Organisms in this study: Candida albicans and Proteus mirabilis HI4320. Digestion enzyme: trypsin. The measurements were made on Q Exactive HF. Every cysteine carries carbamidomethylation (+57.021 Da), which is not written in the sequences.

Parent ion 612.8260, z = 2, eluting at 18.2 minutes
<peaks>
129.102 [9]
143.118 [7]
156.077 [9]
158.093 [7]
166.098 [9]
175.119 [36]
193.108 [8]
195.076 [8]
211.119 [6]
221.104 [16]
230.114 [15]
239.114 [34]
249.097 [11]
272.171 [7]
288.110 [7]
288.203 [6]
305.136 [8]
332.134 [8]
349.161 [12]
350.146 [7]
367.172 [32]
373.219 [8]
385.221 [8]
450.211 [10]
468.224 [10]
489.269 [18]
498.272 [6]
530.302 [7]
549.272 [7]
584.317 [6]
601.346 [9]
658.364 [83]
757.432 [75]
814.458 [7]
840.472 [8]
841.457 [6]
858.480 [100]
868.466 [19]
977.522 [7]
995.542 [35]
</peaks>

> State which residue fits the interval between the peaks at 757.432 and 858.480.
The gap comes to 101.048. The residue that fits is threonine (T), residue mass 101.048.

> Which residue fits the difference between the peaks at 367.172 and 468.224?
The spacing comes out at 101.052. That corresponds to threonine (T), residue mass 101.048.

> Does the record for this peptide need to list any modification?
None.

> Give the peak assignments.
175.119 = y1 +R, 288.203 = y2 +I, 530.302 = y4 +QN, 601.346 = y5 +A, 658.364 = y6 +G, 757.432 = y7 +V, 858.480 = y8 +T, 995.542 = y9 +H, 498.272 = y9(2+), 230.114 = b2 +TQ, 367.172 = b3 +H, 468.224 = b4 +T, 158.093 = y1-NH3, 385.221 = y3-NH3, 584.317 = y5-NH3, 840.472 = y8-H2O, 841.457 = y8-NH3, 977.522 = y9-H2O, 489.269 = y9-H2O(2+), 349.161 = b3-H2O, 350.146 = b3-NH3, 450.211 = b4-H2O, 549.272 = b5-H2O, 211.119 = int HT-CO, 221.104 = int HT-H2O, 239.114 = int HT

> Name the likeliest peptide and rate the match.
TQHTVGAQNIR (0.99)

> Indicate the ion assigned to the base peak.
m/z 858.480 represents y8, namely the last 8 residues (TVGAQNIR), charge 1+.

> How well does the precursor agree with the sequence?
Theory gives m/z 612.8258; the error is then +0.3 ppm.

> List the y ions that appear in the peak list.
y1, y2, y4, y5, y6, y7, y8 and y9.

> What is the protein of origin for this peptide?
Formate dehydrogenase-O, major subunit (fdoG, B4F0S4, Proteus mirabilis), residues 412 to 422.